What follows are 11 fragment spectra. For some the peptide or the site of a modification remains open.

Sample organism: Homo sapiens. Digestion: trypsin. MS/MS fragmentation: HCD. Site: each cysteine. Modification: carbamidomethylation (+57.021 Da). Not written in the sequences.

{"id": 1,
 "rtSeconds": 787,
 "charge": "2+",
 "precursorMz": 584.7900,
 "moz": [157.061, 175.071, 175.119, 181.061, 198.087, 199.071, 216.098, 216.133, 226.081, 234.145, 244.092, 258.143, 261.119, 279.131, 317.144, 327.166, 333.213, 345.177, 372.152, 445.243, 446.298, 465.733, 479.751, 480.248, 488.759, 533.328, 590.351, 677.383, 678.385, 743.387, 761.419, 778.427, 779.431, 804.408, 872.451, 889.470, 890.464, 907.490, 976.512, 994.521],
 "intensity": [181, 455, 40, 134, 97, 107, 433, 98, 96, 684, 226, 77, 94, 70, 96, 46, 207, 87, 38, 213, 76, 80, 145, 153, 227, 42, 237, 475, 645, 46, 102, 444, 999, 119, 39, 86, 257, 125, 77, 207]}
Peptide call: SSSQ[Deamidated]TSGSLVSK 99%
Fragment matches:
- b2-H2O, 157.06
- b2, 175.07
- y2-H2O, 216.13
- y2, 234.15
- b3-H2O, 244.09
- int. GSL, 258.14
- y3, 333.21
- int. SGSL, 345.18
- y4, 446.30
- y5, 533.33
- y6, 590.35
- y7, 677.38
- y8, 778.43
- y9-H2O, 889.47

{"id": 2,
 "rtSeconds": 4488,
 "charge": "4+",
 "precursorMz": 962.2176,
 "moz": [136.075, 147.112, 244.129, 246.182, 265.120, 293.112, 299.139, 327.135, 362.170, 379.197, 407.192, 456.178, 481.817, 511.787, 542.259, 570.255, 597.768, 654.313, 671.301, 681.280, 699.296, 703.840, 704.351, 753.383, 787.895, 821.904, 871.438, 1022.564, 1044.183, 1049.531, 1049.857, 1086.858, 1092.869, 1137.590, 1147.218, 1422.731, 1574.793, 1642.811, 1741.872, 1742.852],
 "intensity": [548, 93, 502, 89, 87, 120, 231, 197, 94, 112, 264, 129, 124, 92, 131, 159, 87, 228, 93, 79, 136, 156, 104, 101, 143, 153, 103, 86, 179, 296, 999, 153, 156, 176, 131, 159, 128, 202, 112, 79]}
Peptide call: SGVYYEPSCTQNVNHGVLVVGYGDLN[Deamidated]GKEYWLVK 90%
Fragment matches:
- Y immonium, 136.08
- y1, 147.11
- b3, 244.13
- y2, 246.18
- int. YE-CO, 265.12
- int. YE, 293.11
- int. YY-CO, 299.14
- int. YY, 327.14
- a4, 379.20
- b4, 407.19
- int. YYE, 456.18
- y8 2+, 511.79
- a5, 542.26
- b5, 570.26
- a6, 671.30
- b6-H2O, 681.28
- b6, 699.30
- y14 2+, 821.90
- y15 2+, 871.44
- y8, 1022.56
- y28 3+, 1049.86
- y29 3+, 1092.87
- y9, 1137.59
- y30 3+, 1147.22
- y12, 1422.73
- y14, 1642.81
- y15, 1741.87

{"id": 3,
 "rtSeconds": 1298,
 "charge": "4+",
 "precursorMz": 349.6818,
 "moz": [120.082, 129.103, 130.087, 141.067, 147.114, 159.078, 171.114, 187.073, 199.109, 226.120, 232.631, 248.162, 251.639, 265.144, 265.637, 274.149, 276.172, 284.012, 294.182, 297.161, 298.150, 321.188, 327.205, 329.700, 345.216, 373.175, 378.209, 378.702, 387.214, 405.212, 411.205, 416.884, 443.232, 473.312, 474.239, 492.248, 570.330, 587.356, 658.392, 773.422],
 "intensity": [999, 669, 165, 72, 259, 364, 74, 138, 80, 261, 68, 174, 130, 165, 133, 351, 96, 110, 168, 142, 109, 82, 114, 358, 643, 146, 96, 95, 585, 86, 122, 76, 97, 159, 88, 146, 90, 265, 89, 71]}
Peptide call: FKESMDANKPTK 99%
Fragment matches:
- F immonium, 120.08
- y1-H2O, 129.10
- y1-NH3, 130.09
- y1, 147.11
- int. DA-CO, 159.08
- int. PT-CO, 171.11
- int. DA, 187.07
- int. PT, 199.11
- y2, 248.16
- b2, 276.17
- y5 2+, 294.18
- y6-NH3 2+, 321.19
- y3-H2O, 327.21
- y6 2+, 329.70
- y3, 345.22
- y7-H2O 2+, 378.21
- y7-NH3 2+, 378.70
- y7 2+, 387.21
- b3, 405.21
- y11 3+, 416.88
- y4, 473.31
- b4-H2O, 474.24
- b4, 492.25
- y5-NH3, 570.33
- y5, 587.36
- y6, 658.39
- y7, 773.42

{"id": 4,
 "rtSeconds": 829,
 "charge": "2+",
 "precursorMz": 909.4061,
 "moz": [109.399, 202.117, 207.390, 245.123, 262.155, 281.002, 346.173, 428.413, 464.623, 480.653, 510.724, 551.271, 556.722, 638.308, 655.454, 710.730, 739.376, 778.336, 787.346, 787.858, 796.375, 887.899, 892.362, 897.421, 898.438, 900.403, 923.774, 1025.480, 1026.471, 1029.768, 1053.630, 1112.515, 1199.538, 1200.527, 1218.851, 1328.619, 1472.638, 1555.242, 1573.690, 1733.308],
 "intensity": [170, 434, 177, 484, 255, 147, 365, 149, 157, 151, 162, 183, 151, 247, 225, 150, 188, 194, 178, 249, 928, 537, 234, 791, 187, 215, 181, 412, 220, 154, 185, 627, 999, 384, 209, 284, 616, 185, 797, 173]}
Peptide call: SR[Deamidated]TGSESSQTGTSTTSSR 99%
Fragment matches:
- b2, 245.12
- b3, 346.17
- y5, 551.27
- y6, 638.31
- y16-H2O 2+, 778.34
- y16 2+, 787.35
- y8, 796.38
- y9, 897.42
- prec-H2O 2+, 900.40
- y10, 1025.48
- y11, 1112.52
- y12, 1199.54
- y15, 1472.64
- y16, 1573.69

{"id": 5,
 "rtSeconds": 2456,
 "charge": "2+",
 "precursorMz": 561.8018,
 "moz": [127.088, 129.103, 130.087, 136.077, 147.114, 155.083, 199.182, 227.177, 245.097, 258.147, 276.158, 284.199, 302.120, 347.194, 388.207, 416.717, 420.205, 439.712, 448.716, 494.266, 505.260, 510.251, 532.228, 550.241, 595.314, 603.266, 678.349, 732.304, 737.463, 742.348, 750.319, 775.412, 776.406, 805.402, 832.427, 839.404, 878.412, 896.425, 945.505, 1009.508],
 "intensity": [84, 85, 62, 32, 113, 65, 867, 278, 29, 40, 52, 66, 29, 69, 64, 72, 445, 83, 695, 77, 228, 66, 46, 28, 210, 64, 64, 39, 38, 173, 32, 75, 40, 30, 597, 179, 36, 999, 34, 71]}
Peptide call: LLGPM[Oxidation]TFAEK 99%
Fragment matches:
- int. GP-CO, 127.09
- y1-H2O, 129.10
- y1-NH3, 130.09
- y1, 147.11
- int. GP, 155.08
- a2, 199.18
- b2, 227.18
- int. PM[Oxidation], 245.10
- y2-H2O, 258.15
- y2, 276.16
- b3, 284.20
- int. GPM[Oxidation], 302.12
- y3, 347.19
- y7-CH4SO 2+, 388.21
- y8-CH4SO 2+, 416.72
- y7 2+, 420.21
- y8-H2O 2+, 439.71
- y8 2+, 448.72
- y4, 494.27
- y9 2+, 505.26
- y5, 595.31
- y6-CH4SO, 678.35
- y6, 742.35
- b7, 776.41
- y8-CH4SO, 832.43
- y7, 839.40
- y8-H2O, 878.41
- y8, 896.43
- y9-CH4SO, 945.51
- y9, 1009.51

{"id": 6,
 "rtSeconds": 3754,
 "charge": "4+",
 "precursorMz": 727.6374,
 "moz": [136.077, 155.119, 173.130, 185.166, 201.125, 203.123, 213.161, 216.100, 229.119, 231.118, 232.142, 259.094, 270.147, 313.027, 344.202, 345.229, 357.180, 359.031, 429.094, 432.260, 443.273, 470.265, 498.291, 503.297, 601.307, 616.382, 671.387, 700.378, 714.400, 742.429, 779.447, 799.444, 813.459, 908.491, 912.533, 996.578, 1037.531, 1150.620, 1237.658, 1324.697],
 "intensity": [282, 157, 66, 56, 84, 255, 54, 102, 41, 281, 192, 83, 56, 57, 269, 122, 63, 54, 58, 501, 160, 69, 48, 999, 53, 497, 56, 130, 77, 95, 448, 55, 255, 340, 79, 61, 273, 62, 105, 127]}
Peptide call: VMLVIDAAVTNVEDLSSLEEYLASLGR 99%
Fragment matches:
- Y immonium, 136.08
- int. VT-CO, 173.13
- int. LV-CO, 185.17
- int. VT, 201.13
- a2, 203.12
- int. LV, 213.16
- int. TN, 216.10
- int. ID, 229.12
- b2, 231.12
- y2, 232.14
- int. EE, 259.09
- b3, 344.20
- y3, 345.23
- int. DAAV, 357.18
- y4, 432.26
- b4, 443.27
- y5, 503.30
- y6, 616.38
- b6, 671.39
- b7, 742.43
- y7, 779.45
- b8, 813.46
- y8, 908.49
- b9, 912.53
- y9, 1037.53
- y10, 1150.62
- y11, 1237.66
- y12, 1324.70

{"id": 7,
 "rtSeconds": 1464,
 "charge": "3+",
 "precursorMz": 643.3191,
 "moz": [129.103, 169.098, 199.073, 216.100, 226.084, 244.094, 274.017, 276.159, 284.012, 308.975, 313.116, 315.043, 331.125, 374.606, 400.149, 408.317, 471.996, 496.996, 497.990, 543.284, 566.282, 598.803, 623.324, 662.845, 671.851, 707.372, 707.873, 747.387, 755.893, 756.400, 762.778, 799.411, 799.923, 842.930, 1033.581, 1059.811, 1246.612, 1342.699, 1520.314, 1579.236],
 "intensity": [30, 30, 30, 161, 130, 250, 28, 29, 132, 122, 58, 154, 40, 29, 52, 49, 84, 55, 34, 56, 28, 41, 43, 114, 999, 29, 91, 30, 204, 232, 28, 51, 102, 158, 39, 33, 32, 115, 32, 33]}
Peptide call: NESSPAPPDSDADKLKEK 90%
Fragment matches:
- y1-H2O, 129.10
- int. PA, 169.10
- a2, 216.10
- b2-H2O, 226.08
- b2, 244.09
- y2, 276.16
- b3-H2O, 313.12
- b3, 331.13
- b4-H2O, 400.15
- y10-NH3 2+, 566.28
- y11 2+, 623.32
- y12-H2O 2+, 662.85
- y12 2+, 671.85
- y13 2+, 707.37
- y14-NH3 2+, 747.39
- y14 2+, 755.89
- y14 2+ M+1, 756.40
- y15 2+, 799.41
- y16 2+, 842.93
- y12, 1342.70

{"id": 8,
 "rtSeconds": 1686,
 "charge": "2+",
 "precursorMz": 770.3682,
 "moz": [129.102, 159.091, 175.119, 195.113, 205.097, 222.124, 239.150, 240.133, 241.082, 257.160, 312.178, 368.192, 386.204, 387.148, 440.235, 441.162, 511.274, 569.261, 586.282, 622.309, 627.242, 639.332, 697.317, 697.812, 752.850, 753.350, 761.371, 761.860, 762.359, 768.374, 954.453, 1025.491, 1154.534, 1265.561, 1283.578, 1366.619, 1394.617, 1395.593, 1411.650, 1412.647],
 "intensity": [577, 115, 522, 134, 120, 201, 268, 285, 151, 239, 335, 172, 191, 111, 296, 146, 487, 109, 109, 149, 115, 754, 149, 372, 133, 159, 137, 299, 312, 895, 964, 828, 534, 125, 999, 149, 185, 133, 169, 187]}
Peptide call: KQEEAWEQAQHR 99%
Fragment matches:
- W immonium, 159.09
- y1, 175.12
- b2-H2O, 239.15
- b2-NH3, 240.13
- b2, 257.16
- y2, 312.18
- b3-H2O, 368.19
- b3, 386.20
- int. QEE, 387.15
- y3, 440.24
- y4, 511.27
- b5-NH3, 569.26
- b5, 586.28
- y5-NH3, 622.31
- y5, 639.33
- y11-H2O 2+, 697.32
- y11-NH3 2+, 697.81
- prec-H2O 2+, 761.37
- prec-NH3 2+, 761.86
- prec-NH3 2+ M+1, 762.36
- y6, 768.37
- y7, 954.45
- y8, 1025.49
- y9, 1154.53
- y10-H2O, 1265.56
- y10, 1283.58
- y11-NH3, 1394.62

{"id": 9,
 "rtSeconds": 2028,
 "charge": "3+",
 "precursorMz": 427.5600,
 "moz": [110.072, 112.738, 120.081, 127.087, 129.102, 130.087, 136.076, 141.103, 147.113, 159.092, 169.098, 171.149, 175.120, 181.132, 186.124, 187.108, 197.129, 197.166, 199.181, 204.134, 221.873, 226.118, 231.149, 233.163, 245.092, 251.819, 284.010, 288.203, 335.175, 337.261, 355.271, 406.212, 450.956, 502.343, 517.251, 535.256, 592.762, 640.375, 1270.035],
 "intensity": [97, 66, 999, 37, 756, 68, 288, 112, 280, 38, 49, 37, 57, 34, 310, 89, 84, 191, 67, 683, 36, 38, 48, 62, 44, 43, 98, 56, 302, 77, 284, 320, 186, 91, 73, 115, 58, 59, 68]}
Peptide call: KLLFNEEAMGK selected as M+1 65% or KLLFN[Deamidated]EEAMGK 25%
The 1 Da shift has two readings: isotope or deamidation.
Fragment matches for the leading candidate:
- F immonium, 120.08
- y1-H2O, 129.10
- y1-NH3, 130.09
- y1, 147.11
- y2-H2O, 186.12
- y2-NH3, 187.11
- y2, 204.13
- y3, 335.18
- b3-H2O, 337.26
- b3, 355.27
- y4, 406.21
- b4, 502.34
- y5, 535.26

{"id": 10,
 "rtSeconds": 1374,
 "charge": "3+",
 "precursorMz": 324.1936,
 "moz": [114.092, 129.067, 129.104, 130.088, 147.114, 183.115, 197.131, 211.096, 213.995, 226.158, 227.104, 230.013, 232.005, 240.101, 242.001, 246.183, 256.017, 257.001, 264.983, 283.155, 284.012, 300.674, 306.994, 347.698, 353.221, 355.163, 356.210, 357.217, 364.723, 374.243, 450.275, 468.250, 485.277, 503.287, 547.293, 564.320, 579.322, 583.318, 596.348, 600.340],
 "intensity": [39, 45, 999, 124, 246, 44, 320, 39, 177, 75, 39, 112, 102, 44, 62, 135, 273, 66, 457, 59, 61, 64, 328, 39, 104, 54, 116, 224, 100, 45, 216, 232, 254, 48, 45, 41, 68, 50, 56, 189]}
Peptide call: ELKPEQVK 99%
Fragment matches:
- y1-H2O, 129.10
- y1-NH3, 130.09
- y1, 147.11
- y2, 246.18
- y5 2+, 300.67
- b3-H2O, 353.22
- int. PEQ, 355.16
- y6-NH3 2+, 356.21
- y3-NH3, 357.22
- y6 2+, 364.72
- y3, 374.24
- b4-H2O, 450.28
- y4-H2O, 485.28
- y4, 503.29
- b5-H2O, 579.32
- y5-NH3, 583.32
- y5, 600.34

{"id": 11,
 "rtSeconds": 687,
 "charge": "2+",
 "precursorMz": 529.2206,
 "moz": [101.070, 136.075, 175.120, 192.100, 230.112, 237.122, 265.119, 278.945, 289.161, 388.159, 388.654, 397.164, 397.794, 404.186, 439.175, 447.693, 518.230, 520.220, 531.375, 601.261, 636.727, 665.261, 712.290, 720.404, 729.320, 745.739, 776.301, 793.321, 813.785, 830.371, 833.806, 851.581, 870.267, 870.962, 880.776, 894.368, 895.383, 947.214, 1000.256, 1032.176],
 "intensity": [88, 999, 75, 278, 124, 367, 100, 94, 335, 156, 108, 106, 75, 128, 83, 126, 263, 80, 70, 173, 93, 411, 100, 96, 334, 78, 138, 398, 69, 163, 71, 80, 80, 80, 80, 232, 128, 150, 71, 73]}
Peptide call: YTQM[Oxidation]NDNR 99%
Fragment matches:
- Q immonium, 101.07
- Y immonium, 136.08
- y1, 175.12
- int. TQ, 230.11
- a2, 237.12
- b2, 265.12
- y2, 289.16
- y6-H2O 2+, 388.16
- y6-NH3 2+, 388.65
- y6 2+, 397.16
- y3, 404.19
- y7-NH3 2+, 439.18
- y7 2+, 447.69
- y4, 518.23
- prec-H2O 2+, 520.22
- y5, 665.26
- y6-CH4SO, 729.32
- y6-NH3, 776.30
- y6, 793.32
- y7-CH4SO, 830.37
- y7, 894.37